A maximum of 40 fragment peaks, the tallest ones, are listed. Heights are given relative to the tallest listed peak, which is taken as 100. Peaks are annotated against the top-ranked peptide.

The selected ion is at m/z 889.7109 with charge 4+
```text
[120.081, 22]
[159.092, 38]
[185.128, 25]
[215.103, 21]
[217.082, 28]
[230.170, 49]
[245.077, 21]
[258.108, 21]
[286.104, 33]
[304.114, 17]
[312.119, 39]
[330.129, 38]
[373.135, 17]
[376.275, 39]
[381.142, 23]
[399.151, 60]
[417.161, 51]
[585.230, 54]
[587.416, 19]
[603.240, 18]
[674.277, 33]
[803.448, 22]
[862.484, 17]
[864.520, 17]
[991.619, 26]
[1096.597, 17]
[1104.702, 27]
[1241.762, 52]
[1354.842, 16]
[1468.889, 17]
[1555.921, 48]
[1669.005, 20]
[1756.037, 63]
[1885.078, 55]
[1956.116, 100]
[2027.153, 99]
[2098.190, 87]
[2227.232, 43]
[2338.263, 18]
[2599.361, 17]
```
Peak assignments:
ion	m/z
y1	376.275
y4	991.619
y5	1104.702
y6	1241.762
y7	1354.842
y8	1468.889
y9	1555.921
y10	1669.005
y11	1756.037
y12	1885.078
y13	1956.116
y14	2027.153
y15	2098.190
y16	2227.232
y19	2599.361
b2	215.103
b3	330.129
b4	417.161
b5	603.240
b6	674.277
y17-NH3	2338.263
b3-H2O	312.119
b4-H2O	399.151
b5-H2O	585.230
internal AL	185.128
internal TD	217.082
internal DE	245.077
internal EQ	258.108
internal TDS-H2O	286.104
internal TDS	304.114
internal DEQ	373.135
imm. W	159.092
cleaved tag	230.170
Candidates, best first: {"[+42.0106]-ATDSWALAVDEQEAAAESLSNLHLK[+229.1629]EEK[+229.1629]": 0.99}
Modified residues: acetylation on the N-terminus, a TMT 6/10/11-plex tag on K25 and a TMT 6/10/11-plex tag on K28; Monoisotopic mass: 3554.8146 Da; Precursor error: -0.0 ppm; Bonds covered: 20 of 27; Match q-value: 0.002; Organism: Homo sapiens; Measured neutral mass: 3554.814 Da; Order not fixed by the main ion series: A1-T2, L7-V9, D10-Q12, K25-E27

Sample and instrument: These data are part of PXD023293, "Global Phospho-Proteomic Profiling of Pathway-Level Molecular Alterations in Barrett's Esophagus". The sample was sourced from Homo sapiens. Sample conditions: material: esophageal biopsy; multiplexed: Barrett's esophagus, paired adjacent normal and non-Barrett's control biopsies. The proteins underwent trypsin digestion. MS instrument: Q Exactive HF-X. Peaks come from MaxQuant's processed lists, in which most multiply charged fragments are given as 1+.